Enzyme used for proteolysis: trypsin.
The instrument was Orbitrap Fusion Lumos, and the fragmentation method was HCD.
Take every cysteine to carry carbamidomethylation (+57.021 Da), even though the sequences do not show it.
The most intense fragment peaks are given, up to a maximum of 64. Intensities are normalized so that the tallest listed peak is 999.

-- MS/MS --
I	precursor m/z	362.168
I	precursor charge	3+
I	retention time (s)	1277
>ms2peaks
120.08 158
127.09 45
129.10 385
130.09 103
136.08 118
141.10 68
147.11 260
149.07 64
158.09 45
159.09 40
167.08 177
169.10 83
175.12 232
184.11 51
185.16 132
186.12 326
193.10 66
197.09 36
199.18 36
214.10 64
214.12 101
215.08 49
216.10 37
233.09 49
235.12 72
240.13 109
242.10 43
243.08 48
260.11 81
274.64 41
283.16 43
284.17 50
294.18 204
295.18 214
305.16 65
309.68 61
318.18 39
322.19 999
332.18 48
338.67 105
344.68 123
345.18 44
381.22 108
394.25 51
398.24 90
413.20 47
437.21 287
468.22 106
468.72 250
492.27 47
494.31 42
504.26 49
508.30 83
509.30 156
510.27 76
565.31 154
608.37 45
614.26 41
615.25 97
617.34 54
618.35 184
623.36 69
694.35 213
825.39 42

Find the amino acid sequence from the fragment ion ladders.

With m/z 362.168 and charge 3+, the precursor has a neutral mass of 1083.482 Da.

y ions: C-terminus first, starting mass water plus a proton (19.018):
y1 175.12: +156.10 = R
y2 322.19: +147.07 = F
y3 437.21: +115.02 = D
y4 565.31: +128.10 = K
y5 694.35: +129.04 = E
y6 825.39: +131.04 = M
Subtract the last y ion from the whole peptide (MH+): 259.10 = possibly C(+57.02) + V, or M + Q (order not shown)

Result: (259.10 Da)MEKDFR, incomplete where a mass is shown.

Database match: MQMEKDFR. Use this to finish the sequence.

MQ weighs 259.099, for the gap of 259.10.
Its calculated mass is 1083.484 Da, and the precursor gives 1083.482.

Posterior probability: 99%
Peak labels: 120.08 is imm. F | 158.09 is y(1)-NH3 | 175.12 is y(1) | 242.10 is b(2)-H2O | 243.08 is b(2)-NH3 | 260.11 is b(2) | 274.64 is y(4)-NH3²⁺ | 283.16 is y(4)²⁺ | 305.16 is y(2)-NH3 | 322.19 is y(2) | 338.67 is y(5)-H2O²⁺ | 413.20 is y(6)²⁺ | 437.21 is y(3) | 468.22 is y(7)-H2O²⁺ | 468.72 is y(7)-NH3²⁺ | 565.31 is y(4) | 694.35 is y(5) | 825.39 is y(6)